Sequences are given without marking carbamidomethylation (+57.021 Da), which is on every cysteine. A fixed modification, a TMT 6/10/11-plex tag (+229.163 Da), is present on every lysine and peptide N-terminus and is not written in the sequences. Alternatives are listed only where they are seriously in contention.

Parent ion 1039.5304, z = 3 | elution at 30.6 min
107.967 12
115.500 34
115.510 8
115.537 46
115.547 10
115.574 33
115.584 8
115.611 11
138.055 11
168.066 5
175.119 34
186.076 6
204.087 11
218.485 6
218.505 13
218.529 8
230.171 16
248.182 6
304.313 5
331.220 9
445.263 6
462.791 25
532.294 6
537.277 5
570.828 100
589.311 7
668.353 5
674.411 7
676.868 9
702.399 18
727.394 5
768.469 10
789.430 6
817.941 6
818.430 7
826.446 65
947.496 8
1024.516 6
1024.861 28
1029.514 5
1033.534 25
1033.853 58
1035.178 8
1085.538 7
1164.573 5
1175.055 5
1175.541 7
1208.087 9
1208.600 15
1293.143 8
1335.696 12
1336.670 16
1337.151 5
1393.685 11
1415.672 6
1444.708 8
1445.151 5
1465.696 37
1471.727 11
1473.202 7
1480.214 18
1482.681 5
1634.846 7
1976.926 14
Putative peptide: TNSGISSASGGSTEPTTPDSERPAQALLR
ID confidence: firm, 99%
Next best: none
Chemical formula: C125[13C]4H215N38[15N]O50; Mass error: +3.5 ppm; Explained intensity: 59%
Assigned peaks:
  570.828 y10++
  826.446 y15++
  1033.853 p-NH3+++
  1465.696 b14
  175.119 y1
  1033.534 p-H2O+++
  462.791 y8++
  702.399 b5
  1336.670 b13
  230.171 intact tag
  1976.926 b19
  1335.696 y12-NH3
  1471.727 b28++
  1393.685 y28++
  768.469 y7
  676.868 y12++
  331.220 b1
  1208.087 y24++
  1293.143 y26++
  947.496 b8
  1085.538 y21++
  1634.846 y15-NH3
  589.311 b4
  789.430 b6
  532.294 b3
  445.263 b2
  1175.055 b22++
  1164.573 y23++
  668.353 y12-NH3++
  727.394 y13++

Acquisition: The specimen is from Rattus norvegicus. Conditions of this sample: material: adenohypophysis; multiplexed conditions: negative control and GnRH (gonadorelin) treated. The digestion used trypsin. Mass spectrometer: Q Exactive HF. Fragmentation method: HCD.